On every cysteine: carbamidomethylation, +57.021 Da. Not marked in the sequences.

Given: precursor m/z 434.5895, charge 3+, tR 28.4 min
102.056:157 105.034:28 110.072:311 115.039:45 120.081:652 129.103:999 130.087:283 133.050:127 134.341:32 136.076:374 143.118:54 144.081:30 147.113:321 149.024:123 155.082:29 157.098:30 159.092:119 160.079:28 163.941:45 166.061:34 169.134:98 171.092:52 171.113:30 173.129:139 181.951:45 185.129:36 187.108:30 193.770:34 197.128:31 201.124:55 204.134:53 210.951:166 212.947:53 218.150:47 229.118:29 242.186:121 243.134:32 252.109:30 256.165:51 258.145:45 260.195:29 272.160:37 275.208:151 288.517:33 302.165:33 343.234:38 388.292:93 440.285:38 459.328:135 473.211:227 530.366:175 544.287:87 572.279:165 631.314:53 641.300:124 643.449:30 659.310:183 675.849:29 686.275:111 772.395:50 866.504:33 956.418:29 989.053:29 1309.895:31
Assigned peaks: [(147.11, "y1"), (275.21, "y2"), (388.29, "y3"), (459.33, "y4"), (530.37, "y5"), (643.45, "y6"), (473.21, "b4"), (572.28, "b5"), (659.31, "b6"), (772.40, "b7"), (129.10, "y1-H2O"), (130.09, "y1-NH3"), (641.30, "b6-H2O"), (544.29, "a5"), (631.31, "a6"), (256.17, "int. LAA"), (272.16, "int. SLA"), (102.06, "imm. E")]
First choice: (carb)-ERSGVSLAALKK
Posterior probability: 70%
Precursor neutral mass: 1300.747 Da

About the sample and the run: Derived from Mus musculus. Experimental condition: fraction: SAX fraction pH 3. Enzymatic digestion was performed using trypsin. Fragmentation was carried out by HCD.